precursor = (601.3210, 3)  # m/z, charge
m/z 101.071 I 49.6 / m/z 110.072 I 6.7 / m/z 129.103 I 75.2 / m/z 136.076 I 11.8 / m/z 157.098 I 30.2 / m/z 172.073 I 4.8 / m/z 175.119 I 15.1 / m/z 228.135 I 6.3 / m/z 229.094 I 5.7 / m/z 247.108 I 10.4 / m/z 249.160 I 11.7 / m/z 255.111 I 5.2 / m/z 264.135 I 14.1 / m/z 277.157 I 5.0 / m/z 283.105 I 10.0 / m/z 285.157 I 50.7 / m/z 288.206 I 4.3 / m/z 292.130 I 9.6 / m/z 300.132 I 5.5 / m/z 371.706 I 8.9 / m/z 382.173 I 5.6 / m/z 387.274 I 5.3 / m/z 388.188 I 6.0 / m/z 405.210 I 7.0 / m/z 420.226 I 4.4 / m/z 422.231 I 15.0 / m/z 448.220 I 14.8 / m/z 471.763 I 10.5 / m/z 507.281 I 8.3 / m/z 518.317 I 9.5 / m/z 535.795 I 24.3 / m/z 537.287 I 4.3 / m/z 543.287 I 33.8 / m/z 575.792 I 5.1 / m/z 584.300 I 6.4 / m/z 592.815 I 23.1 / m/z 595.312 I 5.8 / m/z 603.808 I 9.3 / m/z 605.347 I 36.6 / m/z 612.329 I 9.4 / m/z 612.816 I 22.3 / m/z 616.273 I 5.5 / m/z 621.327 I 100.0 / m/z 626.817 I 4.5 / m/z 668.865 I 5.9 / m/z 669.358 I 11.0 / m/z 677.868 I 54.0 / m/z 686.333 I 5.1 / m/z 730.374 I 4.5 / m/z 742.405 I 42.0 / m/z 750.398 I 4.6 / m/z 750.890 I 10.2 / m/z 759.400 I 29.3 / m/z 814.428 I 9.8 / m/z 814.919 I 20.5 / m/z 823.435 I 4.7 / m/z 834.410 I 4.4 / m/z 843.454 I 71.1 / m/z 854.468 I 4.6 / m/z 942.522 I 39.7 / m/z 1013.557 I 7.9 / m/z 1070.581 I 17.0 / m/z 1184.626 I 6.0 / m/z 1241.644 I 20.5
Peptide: GVQYLGNGAVTHSMVIR
ID confidence: firm, 99%
Cleavages seen: 15 of 16
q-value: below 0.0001
Species: Nitratidesulfovibrio vulgaris
Order not shown by the fragments: G1-V2
Peaks accounted for: 101.071 immonium Q; 110.072 immonium H; 129.103 a2; 136.076 immonium Y; 157.098 b2; 172.073 int(GN); 175.119 y1; 228.135 int(VQ); 229.094 int(GNG); 249.160 int(YL-CO); 264.135 int(QY-CO); 277.157 int(YL); 285.157 b3; 288.206 y2; 292.130 int(QY); 300.132 int(GNGA); 371.706 y6(2+); 387.274 y3; 420.226 a4; 422.231 y7(2+); 448.220 b4; 471.763 y8(2+); 507.281 y9(2+); 518.317 y4; 535.795 y10(2+); 584.300 y11-NH3(2+); 592.815 y11(2+); 595.312 parent-H2O(3+); 605.347 y5; 612.816 y12-NH3(2+); 621.327 y12(2+); 668.865 y13-H2O(2+); 669.358 y13-NH3(2+); 677.868 y13(2+); 742.405 y6; 750.398 y14-H2O(2+); 750.890 y14-NH3(2+); 759.400 y14(2+); 814.428 b16(2+); 814.919 y15-NH3(2+); 823.435 y15(2+); 843.454 y7; 942.522 y8; 1013.557 y9; 1070.581 y10; 1184.626 y11; 1241.644 y12

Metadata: Species listed for the study: Nitratidesulfovibrio vulgaris str. Hildenborough and Methanococcus maripaludis S2. Conditions of this sample: material: whole cells; medium: CCMA medium, anaerobic, 37 °C; time: stationary phase. The protease used was trypsin. Tandem mass spectra were obtained on Orbitrap Exploris 480 by means of HCD fragmentation.